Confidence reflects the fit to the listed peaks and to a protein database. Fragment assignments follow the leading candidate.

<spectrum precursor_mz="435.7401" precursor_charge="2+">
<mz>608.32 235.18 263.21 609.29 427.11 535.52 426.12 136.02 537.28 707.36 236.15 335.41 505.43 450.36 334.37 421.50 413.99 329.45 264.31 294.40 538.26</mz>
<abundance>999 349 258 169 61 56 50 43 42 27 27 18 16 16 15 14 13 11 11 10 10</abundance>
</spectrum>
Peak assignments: {"y(6)": 608.32, "a(2)": 235.18, "b(2)": 263.21, "y(6) 13C": 609.29, "y(5)": 537.28, "y(5) 13C": 538.26}
Putative peptide: YVASGVFK
Chance of being right: 0.99
Molecular formula: C42H63N9O11
Explained intensity: 82%
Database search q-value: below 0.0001

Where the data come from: Biological source: Bemisia tabaci. Digestion protease: trypsin. The mass spectrometer used for acquisition was LTQ Orbitrap Velos. MS2 resolution: low (0.5 m/z tolerance).